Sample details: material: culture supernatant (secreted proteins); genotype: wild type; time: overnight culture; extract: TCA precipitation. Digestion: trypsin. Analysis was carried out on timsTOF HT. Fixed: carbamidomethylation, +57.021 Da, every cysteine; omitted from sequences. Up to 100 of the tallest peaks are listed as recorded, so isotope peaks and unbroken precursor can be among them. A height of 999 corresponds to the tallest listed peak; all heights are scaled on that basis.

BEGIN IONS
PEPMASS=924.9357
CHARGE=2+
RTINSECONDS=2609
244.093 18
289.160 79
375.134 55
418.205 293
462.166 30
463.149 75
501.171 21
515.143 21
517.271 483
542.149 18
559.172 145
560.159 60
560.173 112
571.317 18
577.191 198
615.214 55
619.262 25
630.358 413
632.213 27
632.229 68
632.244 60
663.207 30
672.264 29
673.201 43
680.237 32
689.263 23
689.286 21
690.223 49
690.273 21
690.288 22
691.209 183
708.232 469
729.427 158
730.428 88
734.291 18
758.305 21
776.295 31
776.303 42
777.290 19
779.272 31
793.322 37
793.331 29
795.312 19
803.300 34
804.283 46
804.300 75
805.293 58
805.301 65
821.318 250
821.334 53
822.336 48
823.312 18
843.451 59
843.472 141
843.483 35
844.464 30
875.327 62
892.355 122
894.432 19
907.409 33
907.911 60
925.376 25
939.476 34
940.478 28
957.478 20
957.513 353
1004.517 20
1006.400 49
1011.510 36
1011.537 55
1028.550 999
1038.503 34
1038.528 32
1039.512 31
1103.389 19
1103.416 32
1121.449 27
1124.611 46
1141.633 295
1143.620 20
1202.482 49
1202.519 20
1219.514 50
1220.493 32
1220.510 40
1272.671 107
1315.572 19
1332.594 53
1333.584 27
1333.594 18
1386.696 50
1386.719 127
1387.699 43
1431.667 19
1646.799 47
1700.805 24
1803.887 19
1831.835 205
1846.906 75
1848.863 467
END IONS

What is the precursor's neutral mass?
A neutral mass of 1847.857 Da follows from (m/z − 1.00728) × 2.

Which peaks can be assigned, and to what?
- Q(deam)N internal, 244.093
- y2, 289.160
- MQ(deam)N internal, 375.134
- y3, 418.205
- b4, 463.149
- y4, 517.271
- y10^2+, 571.317
- b5, 577.191
- y5, 630.358
- a6, 680.237
- b6-18, 690.223
- b6-17, 691.209
- b6, 708.232
- y6, 729.427
- y6 isotope, 730.428
- a7, 793.322
- b7-18, 803.300
- b7, 821.318
- y7, 843.472
- b8-17, 875.327
- b8, 892.355
- y8, 957.513
- b9, 1006.400
- y9, 1028.550
- b10-17, 1103.416
- y10-17, 1124.611
- y10, 1141.633
- b11-17, 1202.482
- b11, 1219.514
- b11 isotope, 1220.510
- y11, 1272.671
- b12-17, 1315.572
- b12, 1332.594
- b12 isotope, 1333.594
- y12, 1386.719
- b13, 1431.667
- y14, 1646.799
- precursor, 1848.863

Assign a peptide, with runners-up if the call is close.
SDMQ(deam)NMIANNVIVENR
Confidence in the match: 0.99

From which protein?
RHS repeat-associated core domain-containing protein (D1632_14125, A0A3M7L7K2), residues 331 to 346 (not unique: other genes encoding it, 1).

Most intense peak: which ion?
For m/z 1028.550, the assignment is y9: the last 9 residues (ANNVIVENR), charge 1+.